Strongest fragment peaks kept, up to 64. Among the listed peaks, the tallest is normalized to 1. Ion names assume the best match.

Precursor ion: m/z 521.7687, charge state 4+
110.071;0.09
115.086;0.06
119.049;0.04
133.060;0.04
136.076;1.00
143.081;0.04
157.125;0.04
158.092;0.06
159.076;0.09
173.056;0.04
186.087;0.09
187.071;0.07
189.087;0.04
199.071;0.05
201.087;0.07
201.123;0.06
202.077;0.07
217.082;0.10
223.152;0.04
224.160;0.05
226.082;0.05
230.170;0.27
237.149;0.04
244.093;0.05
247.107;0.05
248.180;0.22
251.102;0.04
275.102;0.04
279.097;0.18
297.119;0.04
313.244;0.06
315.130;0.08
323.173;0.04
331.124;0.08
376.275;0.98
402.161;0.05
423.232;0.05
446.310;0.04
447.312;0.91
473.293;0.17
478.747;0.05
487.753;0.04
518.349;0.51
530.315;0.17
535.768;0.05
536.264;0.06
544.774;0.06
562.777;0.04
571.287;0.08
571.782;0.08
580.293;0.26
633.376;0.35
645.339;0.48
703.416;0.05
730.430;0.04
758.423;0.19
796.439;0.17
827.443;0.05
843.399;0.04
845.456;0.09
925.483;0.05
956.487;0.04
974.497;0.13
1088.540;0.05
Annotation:
376.275,y1
447.312,y2
224.160,y2²⁺
518.349,y3
633.376,y4
796.439,y5
925.483,y6
473.293,b2
237.149,b2²⁺
530.315,b3
645.339,b4
323.173,b4²⁺
758.423,b5
845.456,b6
423.232,b6²⁺
974.497,b7
487.753,b7²⁺
1088.540,b8
544.774,b8²⁺
580.293,b9²⁺
827.443,b6-H2O
956.487,b7-H2O
478.747,b7-H2O²⁺
535.768,b8-H2O²⁺
536.264,b8-NH3²⁺
571.287,b9-H2O²⁺
571.782,b9-NH3²⁺
730.430,a5
115.086,internal AA-CO
143.081,internal AA
158.092,internal NA-CO
159.076,internal DA-CO
173.056,internal GD
186.087,internal NA
187.071,internal DA
189.087,internal SE-CO
199.071,internal SE-H2O
201.087,internal AE
201.123,internal LS
217.082,internal SE
226.082,internal EN-H2O
244.093,internal EN
251.102,internal YD-CO
279.097,internal YD
297.119,internal ENA-H2O
315.130,internal ENA
331.124,internal SEN
402.161,internal SENA
136.076,Imm-Y
230.170,intact tag
Best candidate: DK[+229.1629]GDLSENAEYDAAK[+229.1629]
Est. probability: 99%
Modifications: a TMT 6/10/11-plex tag on K2 and a TMT 6/10/11-plex tag on K15; Calculated mass: 2083.0475 Da; Intensity explained: 90%; Bond coverage: 13 of 14; Measured neutral mass: 2083.046 Da; Stretches of unproven order: D1-K2

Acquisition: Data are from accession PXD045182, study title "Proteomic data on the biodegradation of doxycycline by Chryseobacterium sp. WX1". Organism of origin: Chryseobacterium sp. P567. Sample details: strain: WX1; material: cells; time: 24 h; medium: doxycycline degradation medium. Proteolysis was carried out with trypsin. For these measurements the instrument was Orbitrap Exploris 480 and fragmentation was done by HCD.